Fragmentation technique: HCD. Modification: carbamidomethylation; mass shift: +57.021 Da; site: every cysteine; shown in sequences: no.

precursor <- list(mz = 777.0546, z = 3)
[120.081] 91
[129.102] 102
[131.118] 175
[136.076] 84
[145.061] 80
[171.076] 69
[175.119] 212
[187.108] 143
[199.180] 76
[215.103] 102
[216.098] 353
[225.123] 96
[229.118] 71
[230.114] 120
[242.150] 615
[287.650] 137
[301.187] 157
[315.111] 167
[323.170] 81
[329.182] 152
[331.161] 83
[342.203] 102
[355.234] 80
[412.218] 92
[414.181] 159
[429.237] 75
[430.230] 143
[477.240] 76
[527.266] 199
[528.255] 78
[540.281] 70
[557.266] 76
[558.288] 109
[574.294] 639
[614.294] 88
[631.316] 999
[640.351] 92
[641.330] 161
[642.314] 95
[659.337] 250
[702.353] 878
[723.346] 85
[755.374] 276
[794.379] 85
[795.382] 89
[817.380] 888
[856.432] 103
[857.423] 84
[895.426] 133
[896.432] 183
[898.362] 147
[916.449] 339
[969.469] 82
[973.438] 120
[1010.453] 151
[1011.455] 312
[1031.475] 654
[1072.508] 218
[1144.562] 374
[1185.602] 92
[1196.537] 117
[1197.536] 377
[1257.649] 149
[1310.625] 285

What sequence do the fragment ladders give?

Precursor record: m/z 777.0546 | charge 3+ | neutral mass 2328.142 Da.

y ions read from the C-terminal end; the starting point is water plus a proton (19.018):
y1 175.119: +156.101 = R
y ion 477.240: +302.121 = an unread stretch
y ion 574.294: +97.054 = P
y ion 631.316: +57.022 = G
y ion 702.353: +71.037 = A
y ion 817.380: +115.027 = D
y ion 916.449: +99.069 = V
y ion 1031.475: +115.026 = D
y ion 1144.562: +113.087 = L/I
y ion 1257.649: +113.087 = L/I
From the end of the y ladder to the whole peptide (MH+): 1071.50 = an unread stretch

The b-ion series, read from the N-terminus, with a start of 1.007 (one proton):
b2 145.061: +144.054 = possibly G + S
b3 216.098: +71.037 = A
b4 329.182: +113.084 = L/I
b5 430.230: +101.048 = T
b6 558.288: +128.058 = Q
b7 659.337: +101.049 = T
b ion 973.438: +314.101 = an unread stretch
b ion 1072.508: +99.070 = V
b ion 1185.602: +113.094 = L/I

From these steps alone: <gap 144.054>ALTQT<gap 314.101>VLLDVDAGP<gap 302.121>R. L = Leu or Ile.

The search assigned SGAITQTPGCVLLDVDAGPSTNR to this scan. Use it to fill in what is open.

144.054 Da is SG, whose residues add up to 144.053.
314.101 Da is PGC(cam), whose residues add up to 314.105.
302.121 Da is STN, whose residues add up to 302.123.
The whole peptide comes to 2328.138 Da, against 2328.142 measured.

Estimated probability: 99%
Matched peaks: 145.061 is b2 | 175.119 is y1 | 187.108 is internal DV-CO | 215.103 is internal DV | 216.098 is b3 | 229.118 is internal LD | 230.114 is internal TQ | 242.150 is internal GAI | 287.650 is y5++ | 301.187 is a4 | 315.111 is internal PGC | 329.182 is b4 | 331.161 is internal TQT | 342.203 is internal LLD | 412.218 is b5-H2O | 414.181 is internal PGCV | 430.230 is b5 | 477.240 is y4 | 527.266 is internal PGCVL | 540.281 is b6-H2O | 557.266 is y5-NH3 | 558.288 is b6 | 574.294 is y5 | 614.294 is y6-NH3 | 631.316 is y6 | 640.351 is internal PGCVLL | 641.330 is b7-H2O | 642.314 is b7-NH3 | 659.337 is b7 | 702.353 is y7 | 817.380 is y8 | 916.449 is y9 | 973.438 is b10 | 1031.475 is y10 | 1072.508 is b11 | 1144.562 is y11 | 1185.602 is b12 | 1257.649 is y12